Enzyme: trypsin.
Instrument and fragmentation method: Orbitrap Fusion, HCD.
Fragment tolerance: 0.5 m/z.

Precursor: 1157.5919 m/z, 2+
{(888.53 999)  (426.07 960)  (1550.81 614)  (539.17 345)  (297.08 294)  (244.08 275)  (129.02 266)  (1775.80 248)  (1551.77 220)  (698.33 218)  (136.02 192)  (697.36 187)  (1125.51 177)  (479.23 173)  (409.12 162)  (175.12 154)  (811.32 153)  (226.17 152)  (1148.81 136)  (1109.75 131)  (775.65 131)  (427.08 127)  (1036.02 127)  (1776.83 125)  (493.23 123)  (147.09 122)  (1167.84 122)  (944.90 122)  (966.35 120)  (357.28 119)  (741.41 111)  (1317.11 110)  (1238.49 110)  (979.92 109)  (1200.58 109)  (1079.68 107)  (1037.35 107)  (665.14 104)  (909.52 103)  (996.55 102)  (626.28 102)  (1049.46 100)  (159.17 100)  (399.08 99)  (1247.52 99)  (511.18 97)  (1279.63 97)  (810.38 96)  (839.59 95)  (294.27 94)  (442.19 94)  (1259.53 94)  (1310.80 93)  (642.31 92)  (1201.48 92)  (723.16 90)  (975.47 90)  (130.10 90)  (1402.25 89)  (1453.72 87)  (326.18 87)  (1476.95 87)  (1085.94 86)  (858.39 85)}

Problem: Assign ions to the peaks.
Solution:
* 147.09 = y1
* 294.27 = y2
* 479.23 = y4
* 626.28 = y5
* 697.36 = y6
* 810.38 = y7
* 909.52 = y8
* 1238.49 = y11
* 1453.72 = y13
* 1550.81 = y14
* 811.32 = y15^2
* 1775.80 = y17
* 888.53 = y17^2
* 944.90 = y18^2
* 297.08 = b3
* 426.07 = b4
* 539.17 = b5
* 129.02 = y1-H2O
* 409.12 = b4-NH3
* 511.18 = a5
* 1148.81 = precursor-H2O^2
* 427.08 = b4 iso1
* 1551.77 = y14 iso1
* 1776.83 = y17 iso1

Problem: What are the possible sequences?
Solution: (-17.03)-QANELPGAPSQEEAVIAFGKFK
Confidence: very strong, 99%
Close rivals: none

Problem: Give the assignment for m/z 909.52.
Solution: At m/z 909.52: y8, corresponding to the last 8 residues (VIAFGKFK), charge 1+.

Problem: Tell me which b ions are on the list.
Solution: b3, b4 and b5.

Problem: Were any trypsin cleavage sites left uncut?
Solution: 1 found, after K20.